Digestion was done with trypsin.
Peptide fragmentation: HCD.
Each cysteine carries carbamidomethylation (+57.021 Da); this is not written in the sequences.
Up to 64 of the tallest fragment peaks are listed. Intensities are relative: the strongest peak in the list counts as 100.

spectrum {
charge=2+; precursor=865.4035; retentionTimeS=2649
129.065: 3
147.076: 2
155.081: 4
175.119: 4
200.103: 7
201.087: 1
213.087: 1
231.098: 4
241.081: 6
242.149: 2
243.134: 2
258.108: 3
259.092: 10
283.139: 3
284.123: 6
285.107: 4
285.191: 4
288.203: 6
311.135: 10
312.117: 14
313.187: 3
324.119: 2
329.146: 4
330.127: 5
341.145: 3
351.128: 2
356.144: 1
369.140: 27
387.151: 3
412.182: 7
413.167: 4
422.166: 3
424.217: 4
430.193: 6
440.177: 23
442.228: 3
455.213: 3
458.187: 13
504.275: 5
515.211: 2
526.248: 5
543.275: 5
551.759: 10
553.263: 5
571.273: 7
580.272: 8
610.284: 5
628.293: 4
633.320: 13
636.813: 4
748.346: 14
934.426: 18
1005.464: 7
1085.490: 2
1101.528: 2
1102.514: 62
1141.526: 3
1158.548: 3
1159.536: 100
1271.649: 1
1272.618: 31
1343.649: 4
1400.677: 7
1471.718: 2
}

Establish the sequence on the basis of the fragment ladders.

The precursor is at m/z 865.4035, its charge is 2+, and its neutral mass is 1728.792 Da.

Start at 19.018 (water plus a proton) and follow the y series from the C-terminus:
y1 175.119: +156.101 = R
y2 288.203: +113.084 = L/I
y4 504.275: +216.072 = a gap (could be D + T, or E + S, in either order)
y5 633.320: +129.045 = E
y6 748.346: +115.026 = D
y7 934.426: +186.080 = W
y8 1005.464: +71.038 = A
y9 1102.514: +97.050 = P
y10 1159.536: +57.022 = G
y11 1272.618: +113.082 = L/I
y12 1343.649: +71.031 = A
y13 1400.677: +57.028 = G
y14 1471.718: +71.041 = A
Intact peptide (MH+) less the final y ion: 258.08 = possibly E + E

b series read N-terminus first; origin at a proton (1.007):
b2 259.092: +258.085 = possibly E + E
b3 330.127: +71.035 = A
b4 387.151: +57.024 = G
b5 458.187: +71.036 = A
b6 571.273: +113.086 = L/I
b7 628.293: +57.020 = G

From these steps alone: [258.085 Da]AGALGPAWDE[216.072 Da]LR. L stands for leucine or isoleucine, which have the same mass.

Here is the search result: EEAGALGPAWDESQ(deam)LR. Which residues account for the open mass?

The gap of 258.085 is EE, calculated 258.085.
The gap of 216.072 is SQ(deam), calculated 216.075.
Peptide mass: 1728.795 Da (calculated).

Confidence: 0.99
Fragment ions:
  1159.536 y10
  1102.514 y9
  1272.618 y11
  369.140 b4-H2O
  440.177 b5-H2O
  934.426 y7
  748.346 y6
  312.117 b3-H2O
  633.320 y5
  458.187 b5
  551.759 y9^2+
  259.092 b2
  580.272 y10^2+
  1400.677 y13
  571.273 b6
  200.103 internal-AGA
  1005.464 y8
  288.203 y2
  241.081 b2-H2O
  430.193 a5
  543.275 a6
  610.284 b7-H2O
  504.275 y4
  330.127 b3
  553.263 b6-H2O
  329.146 internal-EAGA
  628.293 b7
  1343.649 y12
  175.119 y1
  231.098 a2
  155.081 internal-GP
  636.813 y11^2+
  387.151 b4
  1141.526 y10-H2O
  258.108 internal-EAG
  313.187 internal-AGAL
  129.065 internal-AG
  242.149 internal-GAL
  1471.718 y14
  243.134 internal-Q(deam)L
  1085.490 y9-NH3
  201.087 internal-EA